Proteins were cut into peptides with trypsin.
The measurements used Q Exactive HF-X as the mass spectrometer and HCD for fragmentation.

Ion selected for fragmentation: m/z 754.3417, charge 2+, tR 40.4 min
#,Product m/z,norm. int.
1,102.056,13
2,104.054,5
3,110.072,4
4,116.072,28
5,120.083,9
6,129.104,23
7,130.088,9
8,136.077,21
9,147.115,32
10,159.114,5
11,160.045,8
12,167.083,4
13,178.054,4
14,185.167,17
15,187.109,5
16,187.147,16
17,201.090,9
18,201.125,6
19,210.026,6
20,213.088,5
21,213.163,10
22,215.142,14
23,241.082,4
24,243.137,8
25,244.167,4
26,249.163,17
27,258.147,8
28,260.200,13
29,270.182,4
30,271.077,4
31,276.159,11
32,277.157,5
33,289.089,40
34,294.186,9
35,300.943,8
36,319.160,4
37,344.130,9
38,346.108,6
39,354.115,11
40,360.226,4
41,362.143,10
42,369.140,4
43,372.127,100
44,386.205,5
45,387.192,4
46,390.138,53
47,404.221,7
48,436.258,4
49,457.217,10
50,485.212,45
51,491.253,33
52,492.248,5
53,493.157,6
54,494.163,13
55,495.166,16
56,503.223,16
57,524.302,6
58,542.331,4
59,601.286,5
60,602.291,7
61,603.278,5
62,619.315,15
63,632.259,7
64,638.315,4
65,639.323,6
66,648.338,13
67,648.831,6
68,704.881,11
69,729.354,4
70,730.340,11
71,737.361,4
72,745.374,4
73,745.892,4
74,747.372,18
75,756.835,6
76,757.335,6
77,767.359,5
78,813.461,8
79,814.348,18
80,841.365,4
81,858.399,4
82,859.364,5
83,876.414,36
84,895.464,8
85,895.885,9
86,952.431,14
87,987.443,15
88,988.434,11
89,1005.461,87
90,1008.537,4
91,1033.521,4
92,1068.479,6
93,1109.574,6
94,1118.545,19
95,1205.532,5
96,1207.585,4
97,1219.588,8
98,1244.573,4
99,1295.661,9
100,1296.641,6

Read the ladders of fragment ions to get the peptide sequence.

Converting the precursor at m/z 754.3417 (2+) to neutral mass gives 1506.669 Da.

y series, read from the C-terminus, starting from water plus a proton (19.018):
y1 147.115: +128.097 = K
y2 276.159: +129.044 = E
y3 404.221: +128.062 = Q
y4 491.253: +87.032 = S
y5 619.315: +128.062 = Q
y6 747.372: +128.057 = Q
y7 876.414: +129.042 = E
y8 1005.461: +129.047 = E
y9 1118.545: +113.084 = L/I
y10 1219.588: +101.043 = T
What remains between the final y ion and the whole peptide (MH+)? 288.09 = a gap of unknown composition

Beginning at a proton (1.007), read the b ions from the N-terminus:
b1 160.045: +159.038 = M with the terminal +27.99
b2 289.089: +129.044 = E
b3 390.138: +101.049 = T
b4 503.223: +113.085 = L/I

The match is [Formyl]-METIEEQQSQEK (calculated mass 1506.651 Da). The ladders do not distinguish L from I.

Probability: 90%
Peak identities: 147.115 (y1 +K) | 276.159 (y2 +E) | 404.221 (y3 +Q) | 491.253 (y4 +S) | 619.315 (y5 +Q) | 747.372 (y6 +Q) | 876.414 (y7 +E) | 1005.461 (y8 +E) | 1118.545 (y9 +I) | 1219.588 (y10 +T) | 160.045 (b1 +[Formyl]-M) | 289.089 (b2 +E) | 390.138 (b3 +T) | 503.223 (b4 +I) | 129.104 (y1-H2O) | 130.088 (y1-NH3) | 258.147 (y2-H2O) | 386.205 (y3-H2O) | 387.192 (y3-NH3) | 602.291 (y5-NH3) | 730.340 (y6-NH3) | 858.399 (y7-H2O) | 987.443 (y8-H2O) | 988.434 (y8-NH3) | 271.077 (b2-H2O) | 372.127 (b3-H2O) | 485.212 (b4-H2O) | 362.143 (a3) | 187.147 (internal TI-CO) | 215.142 (internal TI) | 243.137 (internal IE) | 102.056 (imm. E) | 104.054 (imm. M)